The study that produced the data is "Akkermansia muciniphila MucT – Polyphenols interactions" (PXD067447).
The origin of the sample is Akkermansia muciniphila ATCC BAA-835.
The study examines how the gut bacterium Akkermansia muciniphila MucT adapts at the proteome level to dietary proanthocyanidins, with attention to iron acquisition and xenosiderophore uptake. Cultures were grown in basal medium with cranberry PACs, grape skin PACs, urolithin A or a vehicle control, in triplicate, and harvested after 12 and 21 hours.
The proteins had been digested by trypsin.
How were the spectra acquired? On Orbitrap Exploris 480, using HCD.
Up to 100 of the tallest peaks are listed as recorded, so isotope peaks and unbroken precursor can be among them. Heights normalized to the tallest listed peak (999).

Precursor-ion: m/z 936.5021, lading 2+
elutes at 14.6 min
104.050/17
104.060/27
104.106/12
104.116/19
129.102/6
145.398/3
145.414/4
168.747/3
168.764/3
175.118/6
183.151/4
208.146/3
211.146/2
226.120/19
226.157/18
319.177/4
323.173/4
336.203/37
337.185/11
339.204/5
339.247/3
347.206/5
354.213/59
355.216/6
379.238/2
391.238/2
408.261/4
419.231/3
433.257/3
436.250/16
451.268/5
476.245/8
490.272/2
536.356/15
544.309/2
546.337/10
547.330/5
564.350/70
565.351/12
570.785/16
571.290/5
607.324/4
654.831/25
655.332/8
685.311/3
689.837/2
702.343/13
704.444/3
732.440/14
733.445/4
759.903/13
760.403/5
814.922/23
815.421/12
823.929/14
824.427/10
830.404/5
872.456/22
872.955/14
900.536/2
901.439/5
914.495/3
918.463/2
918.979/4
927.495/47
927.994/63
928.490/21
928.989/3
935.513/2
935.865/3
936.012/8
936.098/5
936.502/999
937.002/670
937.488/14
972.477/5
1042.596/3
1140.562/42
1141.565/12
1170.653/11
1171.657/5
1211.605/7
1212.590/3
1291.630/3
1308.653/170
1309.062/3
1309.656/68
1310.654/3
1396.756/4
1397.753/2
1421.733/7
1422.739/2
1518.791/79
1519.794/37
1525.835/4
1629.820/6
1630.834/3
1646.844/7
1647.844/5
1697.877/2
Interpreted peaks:
175.118 y1 +R
347.206 y3 +TA
476.245 y4 +E
702.343 y6 +PE
830.404 y7 +Q
901.439 y8 +A
972.477 y9 +A
1140.562 y11 +PA
570.785 y11++
1211.605 y12 +A
1308.653 y13 +P
654.831 y13++
1421.733 y14 +I
1518.791 y15 +P
759.903 y15++
1646.844 y16 +Q
823.929 y16++
872.456 y17++ +P
226.157 b2 +KP
354.213 b3 +Q
451.268 b4 +P
564.350 b5 +I
732.440 b7 +PA
900.536 b9 +PA
1042.596 b11 +AA
1170.653 b12 +Q
1396.756 b14 +PE
1697.877 b17 +ETA
685.311 y6-NH3
1291.630 y13-NH3
1629.820 y16-NH3
814.922 y16-H2O++
208.146 b2-H2O
336.203 b3-H2O
337.185 b3-NH3
433.257 b4-H2O
546.337 b5-H2O
547.330 b5-NH3
536.356 a5
704.444 a7
927.495 precursor-H2O++
927.994 precursor-NH3++
936.502 precursor++
183.151 int PI-CO
211.146 int PI
226.120 int PQ
323.173 int PQP
339.204 int QPI
355.216 b3 iso1
565.351 b5 iso1
571.290 y11++ iso1
655.332 y13++ iso1
733.445 b7 iso1
760.403 y15++ iso1
815.421 y16-H2O++ iso1
824.427 y16++ iso1
872.955 y17++ iso1
928.490 precursor-NH3++ iso1
928.989 precursor-NH3++ iso2
937.002 precursor++ iso1
1141.565 y11 iso1
1171.657 b12 iso1
1309.656 y13 iso1
1310.654 y13 iso2
1397.753 b14 iso1
1422.739 y14 iso1
1519.794 y15 iso1
1630.834 y16-NH3 iso1
1647.844 y16 iso1
Proposed peptides:
#1 KPQPIPAPAAAQPEETAR, confident
PTMs: none
Theoretical neutral mass: 1870.9901 Da
Matched intensity: 94%
Backbone bonds with an ion: 14 of 17
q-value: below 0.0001
Protein: Uncharacterized protein (Amuc_0715, B2UQ17)
Protein positions: 103-120
Protein's organism: Akkermansia muciniphila
Stretches of unproven order: P8-A9, P13-E14, T16-A17